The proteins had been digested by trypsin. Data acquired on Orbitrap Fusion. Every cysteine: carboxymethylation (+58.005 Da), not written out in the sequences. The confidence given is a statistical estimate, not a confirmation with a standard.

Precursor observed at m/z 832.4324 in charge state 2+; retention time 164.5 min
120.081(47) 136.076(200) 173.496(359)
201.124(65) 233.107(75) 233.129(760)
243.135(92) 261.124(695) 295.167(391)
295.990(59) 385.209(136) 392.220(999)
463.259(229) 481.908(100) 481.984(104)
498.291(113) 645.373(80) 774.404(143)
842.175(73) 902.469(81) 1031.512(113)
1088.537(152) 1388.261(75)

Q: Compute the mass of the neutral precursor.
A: Neutral mass: 1662.850 Da; formula: (m/z − 1.00728) × 2.

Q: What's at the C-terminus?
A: L/I = leucine or isoleucine.

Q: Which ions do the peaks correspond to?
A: 295.17 = y2+ | 392.22 = y3+ | 463.26 = y4+ | 385.21 = b4+ | 498.29 = b5+ | 645.37 = b6+ | 774.40 = b7+ | 902.47 = b8+ | 1031.51 = b9+ | 1088.54 = b10+ | 233.13 = int. PY-CO | 243.14 = int. LE | 261.12 = int. PY | 120.08 = imm F | 136.08 = imm Y

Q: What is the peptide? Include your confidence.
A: AALELFEQEGLAPYL, 0.99

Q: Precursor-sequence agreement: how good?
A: The calculated value is m/z 832.4325, and the resulting error is -0.1 ppm.

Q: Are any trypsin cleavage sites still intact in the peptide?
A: No, none.